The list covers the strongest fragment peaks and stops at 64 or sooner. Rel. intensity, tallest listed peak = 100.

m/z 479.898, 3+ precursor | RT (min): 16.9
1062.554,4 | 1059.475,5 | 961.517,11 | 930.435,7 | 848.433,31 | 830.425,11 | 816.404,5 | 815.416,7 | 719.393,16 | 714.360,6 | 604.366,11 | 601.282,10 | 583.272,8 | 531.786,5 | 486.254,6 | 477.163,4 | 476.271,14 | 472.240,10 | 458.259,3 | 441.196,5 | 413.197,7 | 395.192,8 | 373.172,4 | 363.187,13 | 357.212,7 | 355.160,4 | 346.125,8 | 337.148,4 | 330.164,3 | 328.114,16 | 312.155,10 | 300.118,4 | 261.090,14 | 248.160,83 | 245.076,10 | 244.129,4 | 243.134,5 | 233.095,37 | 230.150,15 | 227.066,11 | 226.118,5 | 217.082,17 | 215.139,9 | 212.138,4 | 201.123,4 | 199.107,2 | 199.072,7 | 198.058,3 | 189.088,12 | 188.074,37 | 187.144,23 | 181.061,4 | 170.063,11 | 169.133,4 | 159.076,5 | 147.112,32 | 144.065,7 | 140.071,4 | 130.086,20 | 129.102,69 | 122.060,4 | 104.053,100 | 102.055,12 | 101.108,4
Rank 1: MEDTIEDKLDTK - 99%
Monoisotopic mass: 1436.6705 Da
Intensity explained: 80%
Source protein: Syntaxin-binding protein 1 (STXBP1, P61764)
Precursor neutral mass: 1436.672 Da
Assigned peaks: imm(K) at 101.108, imm(E) at 102.055, imm(M) at 104.053, y1-H2O at 129.102, y1-NH3 at 130.086, y1 at 147.112, internal-TI-CO at 187.144, internal-DT-CO at 189.088, internal-DT-H2O at 199.072, internal-TI at 215.139, internal-DT at 217.082, internal-ED-H2O at 227.066, y2-H2O at 230.150, a2 at 233.095, internal-IE at 243.134, internal-DK at 244.129, internal-ED at 245.076, y2 at 248.160, b2 at 261.090, internal-DTI-H2O at 312.155, internal-EDT-H2O at 328.114, internal-DTI at 330.164, internal-EDT at 346.125, internal-EDK-H2O at 355.160, internal-DKL at 357.212, y3 at 363.187, internal-EDK at 373.172, y4-H2O at 458.259, internal-DKLD at 472.240, y4 at 476.271, b4 at 477.163, internal-IEDK at 486.254, y9++ at 531.786, y5 at 604.366, y6 at 719.393, y7-H2O at 830.425, y7 at 848.433, y8 at 961.517

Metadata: Organism(s): Homo sapiens. Experimental condition: run type: fraction series; material: post-mortem brain tissue; clinical group: dementia; fraction: ERLIC fraction 12. Tandem mass spectra were obtained by HCD.